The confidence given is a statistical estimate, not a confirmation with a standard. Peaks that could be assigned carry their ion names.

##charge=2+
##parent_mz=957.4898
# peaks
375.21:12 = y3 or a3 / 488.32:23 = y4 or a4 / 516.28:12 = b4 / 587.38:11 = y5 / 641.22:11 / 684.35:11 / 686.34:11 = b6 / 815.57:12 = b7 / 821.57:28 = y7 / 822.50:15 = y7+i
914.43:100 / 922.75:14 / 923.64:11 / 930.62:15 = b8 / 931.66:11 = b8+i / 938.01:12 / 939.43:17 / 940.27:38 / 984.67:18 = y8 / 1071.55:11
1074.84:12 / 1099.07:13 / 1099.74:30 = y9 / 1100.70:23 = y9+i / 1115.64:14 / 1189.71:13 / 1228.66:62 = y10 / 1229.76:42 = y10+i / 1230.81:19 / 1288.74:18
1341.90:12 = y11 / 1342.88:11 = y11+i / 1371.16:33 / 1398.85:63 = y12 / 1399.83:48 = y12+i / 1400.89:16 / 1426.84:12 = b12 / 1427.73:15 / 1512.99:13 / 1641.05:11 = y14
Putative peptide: LC(cam)EIGLEDYSFVLLSR - secure
Elemental formula: C86H136N20O27S; Calculated mass: 1912.9605 Da; Error: +2.4 ppm; Bond coverage: 9 of 15; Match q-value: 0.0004; Order not fixed by the main ion series: L1-C2, E3-I4, S10-F11, L13-R16

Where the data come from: The sample analysed here came from Populus tremula x Populus alba. enzyme=trypsin. MS instrument: LTQ Orbitrap Velos. Expect fragment mass errors of up to 0.5 m/z.